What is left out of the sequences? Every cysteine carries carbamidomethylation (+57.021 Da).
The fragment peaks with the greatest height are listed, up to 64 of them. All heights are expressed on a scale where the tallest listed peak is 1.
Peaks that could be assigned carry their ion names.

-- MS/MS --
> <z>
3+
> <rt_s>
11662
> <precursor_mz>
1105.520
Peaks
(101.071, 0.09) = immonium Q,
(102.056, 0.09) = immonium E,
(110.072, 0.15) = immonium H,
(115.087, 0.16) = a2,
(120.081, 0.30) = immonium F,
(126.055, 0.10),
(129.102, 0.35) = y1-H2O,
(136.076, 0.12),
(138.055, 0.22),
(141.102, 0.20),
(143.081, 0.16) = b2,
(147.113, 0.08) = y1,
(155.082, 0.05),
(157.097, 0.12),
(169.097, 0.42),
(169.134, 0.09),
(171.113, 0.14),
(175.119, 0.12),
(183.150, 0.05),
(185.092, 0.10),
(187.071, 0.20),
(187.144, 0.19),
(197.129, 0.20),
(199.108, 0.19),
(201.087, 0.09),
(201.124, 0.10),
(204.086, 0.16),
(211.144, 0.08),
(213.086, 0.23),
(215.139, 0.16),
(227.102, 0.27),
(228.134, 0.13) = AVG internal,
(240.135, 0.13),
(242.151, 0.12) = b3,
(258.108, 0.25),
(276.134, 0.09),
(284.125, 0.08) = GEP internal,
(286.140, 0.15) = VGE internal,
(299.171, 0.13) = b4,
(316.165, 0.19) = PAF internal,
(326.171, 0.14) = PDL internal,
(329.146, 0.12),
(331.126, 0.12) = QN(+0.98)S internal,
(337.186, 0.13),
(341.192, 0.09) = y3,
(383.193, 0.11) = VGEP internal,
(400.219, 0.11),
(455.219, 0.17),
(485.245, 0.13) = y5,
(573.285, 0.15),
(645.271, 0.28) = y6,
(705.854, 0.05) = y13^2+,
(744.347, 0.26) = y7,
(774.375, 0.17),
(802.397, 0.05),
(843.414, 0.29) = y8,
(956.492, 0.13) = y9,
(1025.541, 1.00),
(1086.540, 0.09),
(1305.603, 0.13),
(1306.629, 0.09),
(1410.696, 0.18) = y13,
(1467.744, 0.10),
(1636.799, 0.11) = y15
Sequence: AAVGEPAFLSEEFQN(+0.98)SPEPDLEIVVCSGHGK (50%) or AAVGEPAFLSEEFQ(+0.98)NSPEPDLEIVVCSGHGK (30%) or AAVGEPAFLSEEFQNSPEPDLEIVVCSGHGK as its M+1 isotope (5%)
Protein's organism: Homo sapiens
Measured neutral mass: 3313.538 Da

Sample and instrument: In terms of species, the sample is from Homo sapiens. Experimental condition: material: peripheral blood mononuclear cells; treatment: inflammatory stimulation; extract: nuclear proteins; method: Q Exactive LC-MS/MS. These are HCD spectra.